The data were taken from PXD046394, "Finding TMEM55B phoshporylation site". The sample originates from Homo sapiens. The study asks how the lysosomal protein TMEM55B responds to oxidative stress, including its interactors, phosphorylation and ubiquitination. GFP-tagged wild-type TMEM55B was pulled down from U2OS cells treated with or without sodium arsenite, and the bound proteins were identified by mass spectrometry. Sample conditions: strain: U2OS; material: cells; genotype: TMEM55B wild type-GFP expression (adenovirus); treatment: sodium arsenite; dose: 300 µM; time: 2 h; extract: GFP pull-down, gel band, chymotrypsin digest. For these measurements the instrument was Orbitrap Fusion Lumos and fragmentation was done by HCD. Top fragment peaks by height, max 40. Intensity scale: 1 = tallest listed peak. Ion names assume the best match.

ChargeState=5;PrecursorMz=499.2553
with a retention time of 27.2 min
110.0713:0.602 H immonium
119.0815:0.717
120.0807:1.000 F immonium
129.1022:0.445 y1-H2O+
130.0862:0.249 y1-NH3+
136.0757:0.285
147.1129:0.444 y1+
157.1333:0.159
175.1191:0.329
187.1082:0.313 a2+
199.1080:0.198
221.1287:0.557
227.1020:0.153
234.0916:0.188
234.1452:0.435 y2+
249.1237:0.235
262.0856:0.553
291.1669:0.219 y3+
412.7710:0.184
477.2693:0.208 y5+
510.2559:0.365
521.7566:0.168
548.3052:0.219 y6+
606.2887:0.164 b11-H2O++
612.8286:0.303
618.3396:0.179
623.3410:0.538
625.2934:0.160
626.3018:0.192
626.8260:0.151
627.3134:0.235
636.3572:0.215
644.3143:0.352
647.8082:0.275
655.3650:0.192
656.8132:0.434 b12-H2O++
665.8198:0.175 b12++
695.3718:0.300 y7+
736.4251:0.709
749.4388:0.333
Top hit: DVFHNHGIHATTIQPEFASVGSK
Match probability: 90%
PTMs: none
Molecular formula: C111H166N32O34
Mass error: +6.3 ppm
Protein's organism: Homo sapiens
Measured neutral mass: 2491.240 Da
Order taken from the database: D1-T12, I13-E16, S19-V20